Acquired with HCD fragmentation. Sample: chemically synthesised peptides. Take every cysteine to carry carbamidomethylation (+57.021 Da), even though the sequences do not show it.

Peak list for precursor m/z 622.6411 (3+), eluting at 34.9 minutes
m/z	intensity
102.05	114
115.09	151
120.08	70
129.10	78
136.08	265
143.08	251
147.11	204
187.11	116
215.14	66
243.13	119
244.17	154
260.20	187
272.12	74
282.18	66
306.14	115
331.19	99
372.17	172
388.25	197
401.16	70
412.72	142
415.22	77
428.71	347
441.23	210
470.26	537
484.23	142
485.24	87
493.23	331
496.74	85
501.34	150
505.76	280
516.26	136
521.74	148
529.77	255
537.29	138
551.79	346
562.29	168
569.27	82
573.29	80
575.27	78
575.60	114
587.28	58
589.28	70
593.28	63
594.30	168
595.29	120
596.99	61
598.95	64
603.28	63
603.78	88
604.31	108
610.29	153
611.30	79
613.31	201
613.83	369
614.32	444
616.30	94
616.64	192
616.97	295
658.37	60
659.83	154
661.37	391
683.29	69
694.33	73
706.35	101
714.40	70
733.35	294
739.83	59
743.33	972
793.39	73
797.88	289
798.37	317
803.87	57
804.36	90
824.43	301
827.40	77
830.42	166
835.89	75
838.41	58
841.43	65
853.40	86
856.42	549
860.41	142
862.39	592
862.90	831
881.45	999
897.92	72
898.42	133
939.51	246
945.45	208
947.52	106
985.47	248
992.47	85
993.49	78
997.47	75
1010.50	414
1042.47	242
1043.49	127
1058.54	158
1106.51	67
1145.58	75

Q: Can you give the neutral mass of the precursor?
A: Using (m/z − 1.00728) × 3, the mass is 1864.901 Da.

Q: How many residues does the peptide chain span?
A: 15 residues long.

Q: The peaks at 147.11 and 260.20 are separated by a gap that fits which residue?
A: A difference of 113.09 is observed; it matches leucine or isoleucine (L/I), residue mass 113.08.

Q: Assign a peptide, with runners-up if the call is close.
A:
* RQEAEELEGYCIQLK, confident, 99%

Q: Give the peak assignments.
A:
881.45	y7
743.33	b6
856.42	b7
1010.50	y8
661.37	y5
428.71	b7(2+)
493.23	b8(2+)
824.43	y6
616.97	p-NH3(3+)
136.08	imm. Y
985.47	b8
1042.47	b9
441.23	y7(2+)
147.11	y1
388.25	y3
616.64	p-H2O(3+)
260.20	y2
372.17	b6(2+)
562.29	y9(2+)
501.34	y4
521.74	b9(2+)
860.41	b14(2+)
484.23	b8-H2O(2+)
412.72	y6(2+)
243.13	internal EL
102.05	imm. E
331.19	y5(2+)
603.78	b10(2+) iso1
485.24	b4
496.74	y8-H2O(2+)
129.10	y1-H2O
683.29	b11(2+)
215.14	internal EL-CO
603.28	b10(2+)
739.83	b12(2+)
838.41	b7-H2O

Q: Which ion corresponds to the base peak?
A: m/z 881.45 is due to y7, that is, the last 7 residues (GYCIQLK), charge 1+.

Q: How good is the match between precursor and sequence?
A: Theoretical m/z = 622.6402, thus error = +1.4 ppm.

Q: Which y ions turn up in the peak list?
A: y1, y2, y3, y4, y5, y6, y7, y8 and y9.

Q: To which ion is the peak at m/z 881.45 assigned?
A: It is y7 at m/z 881.45: the last 7 residues (GYCIQLK), charge 1+.